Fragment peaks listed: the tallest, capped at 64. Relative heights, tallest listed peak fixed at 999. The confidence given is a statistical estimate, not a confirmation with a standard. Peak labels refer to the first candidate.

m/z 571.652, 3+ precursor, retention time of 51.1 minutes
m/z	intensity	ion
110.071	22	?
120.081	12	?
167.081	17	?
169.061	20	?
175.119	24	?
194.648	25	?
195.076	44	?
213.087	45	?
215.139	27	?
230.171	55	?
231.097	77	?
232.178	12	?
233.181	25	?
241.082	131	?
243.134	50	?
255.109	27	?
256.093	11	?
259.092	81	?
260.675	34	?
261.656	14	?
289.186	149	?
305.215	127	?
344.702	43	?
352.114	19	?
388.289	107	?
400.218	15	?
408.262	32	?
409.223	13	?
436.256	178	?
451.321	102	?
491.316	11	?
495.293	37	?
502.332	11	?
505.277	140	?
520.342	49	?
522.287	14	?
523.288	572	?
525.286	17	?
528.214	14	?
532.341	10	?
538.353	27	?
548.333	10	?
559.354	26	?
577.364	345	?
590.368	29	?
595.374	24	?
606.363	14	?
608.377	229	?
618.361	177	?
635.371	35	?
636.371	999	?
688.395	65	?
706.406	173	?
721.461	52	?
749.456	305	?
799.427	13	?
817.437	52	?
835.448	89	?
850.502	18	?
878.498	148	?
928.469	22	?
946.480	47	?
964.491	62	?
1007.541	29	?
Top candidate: unassigned
Neutral mass: 1711.934 Da

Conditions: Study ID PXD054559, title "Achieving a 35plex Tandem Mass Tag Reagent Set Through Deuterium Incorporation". Taxon: Homo sapiens. Sample details: material: cells. Proteolysis was carried out with trypsin. Fragmentation: HCD.